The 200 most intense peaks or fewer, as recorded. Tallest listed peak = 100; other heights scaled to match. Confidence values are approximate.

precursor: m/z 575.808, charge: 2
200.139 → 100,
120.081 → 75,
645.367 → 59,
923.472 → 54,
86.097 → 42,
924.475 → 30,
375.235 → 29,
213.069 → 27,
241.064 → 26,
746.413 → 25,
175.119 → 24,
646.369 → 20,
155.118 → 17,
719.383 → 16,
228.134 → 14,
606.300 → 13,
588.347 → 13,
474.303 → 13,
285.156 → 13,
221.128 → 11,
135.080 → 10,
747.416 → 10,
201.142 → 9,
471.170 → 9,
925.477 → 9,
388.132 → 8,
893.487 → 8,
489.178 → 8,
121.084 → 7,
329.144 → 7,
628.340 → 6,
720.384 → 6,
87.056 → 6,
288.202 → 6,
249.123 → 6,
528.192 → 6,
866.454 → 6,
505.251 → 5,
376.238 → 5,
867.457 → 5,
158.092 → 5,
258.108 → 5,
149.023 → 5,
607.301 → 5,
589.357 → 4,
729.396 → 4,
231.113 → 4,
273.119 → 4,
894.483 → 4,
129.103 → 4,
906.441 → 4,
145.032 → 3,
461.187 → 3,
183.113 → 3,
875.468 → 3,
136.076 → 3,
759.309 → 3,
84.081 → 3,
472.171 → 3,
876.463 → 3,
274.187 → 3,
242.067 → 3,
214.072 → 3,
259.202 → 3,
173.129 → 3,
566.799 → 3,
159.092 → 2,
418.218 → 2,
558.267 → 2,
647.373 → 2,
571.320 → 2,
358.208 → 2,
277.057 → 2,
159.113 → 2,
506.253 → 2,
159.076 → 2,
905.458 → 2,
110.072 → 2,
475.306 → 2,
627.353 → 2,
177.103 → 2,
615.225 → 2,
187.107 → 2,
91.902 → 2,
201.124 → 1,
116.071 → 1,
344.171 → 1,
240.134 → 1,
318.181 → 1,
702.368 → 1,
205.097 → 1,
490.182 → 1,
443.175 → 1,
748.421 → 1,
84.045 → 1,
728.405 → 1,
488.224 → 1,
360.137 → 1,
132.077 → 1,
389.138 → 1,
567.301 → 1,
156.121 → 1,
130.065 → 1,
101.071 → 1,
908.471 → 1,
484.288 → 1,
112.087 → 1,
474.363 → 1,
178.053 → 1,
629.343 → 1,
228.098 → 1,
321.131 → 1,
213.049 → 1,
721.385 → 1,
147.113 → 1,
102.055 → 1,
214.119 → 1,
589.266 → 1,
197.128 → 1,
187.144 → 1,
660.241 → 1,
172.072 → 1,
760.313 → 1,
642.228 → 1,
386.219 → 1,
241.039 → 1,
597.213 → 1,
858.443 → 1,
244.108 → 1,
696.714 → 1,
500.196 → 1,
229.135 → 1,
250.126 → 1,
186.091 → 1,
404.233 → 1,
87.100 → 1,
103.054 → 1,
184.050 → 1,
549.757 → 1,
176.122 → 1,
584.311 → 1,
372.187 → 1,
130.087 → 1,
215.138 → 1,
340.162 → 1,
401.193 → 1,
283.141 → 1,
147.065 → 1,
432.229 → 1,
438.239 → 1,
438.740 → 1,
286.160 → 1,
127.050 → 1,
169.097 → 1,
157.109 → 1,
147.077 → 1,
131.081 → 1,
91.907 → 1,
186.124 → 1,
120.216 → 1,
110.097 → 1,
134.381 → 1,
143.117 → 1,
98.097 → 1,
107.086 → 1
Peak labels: 86.097 [Imm-L/I] | 87.056 [a1] | 87.100 [Imm-L/I 13C] | 112.087 [Imm-R-NH3] | 120.081 [Imm-F] | 121.084 [Imm-F 13C] | 157.109 [y1-H2O] | 158.092 [y1-NH3] | 159.092 [Imm-W] | 175.119 [y1] | 176.122 [y1 13C] | 177.103 [GF-CO internal] | 187.144 [LT-CO internal] | 197.128 [LT-H2O internal] | 200.139 [a2] | 201.142 [a2 13C] | 205.097 [GF internal] | 215.138 [LT internal] | 228.134 [b2] | 229.135 [b2 13C] | 244.108 [GW internal] | 285.156 [b3] | 286.160 [b3 13C] | 318.181 [IGF internal] | 344.171 [y2-NH3] | 401.193 [y3-NH3] | 418.218 [y3] | 488.224 [y4-NH3] | 505.251 [y4] | 506.253 [y4 13C] | 566.799 [parent-H2O^2+] | 567.301 [parent-H2O^2+ 13C] | 606.300 [y5] | 607.301 [y5 13C] | 628.340 [b6-H2O] | 629.343 [b6-H2O 13C] | 719.383 [y6] | 720.384 [y6 13C] | 721.385 [y6 13C2] | 866.454 [y7] | 867.457 [y7 13C] | 905.458 [y8-H2O] | 906.441 [y8-NH3] | 923.472 [y8] | 924.475 [y8 13C] | 925.477 [y8 13C2]
Matches:
  (cam)-GIGFLTSGWR	70%
Precursor neutral mass: 1149.601 Da

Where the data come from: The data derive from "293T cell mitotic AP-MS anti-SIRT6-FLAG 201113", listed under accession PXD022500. In terms of species, the sample is from Homo sapiens. Proteolysis was carried out with trypsin. Mass spectrometer Q Exactive HF, fragmentation HCD.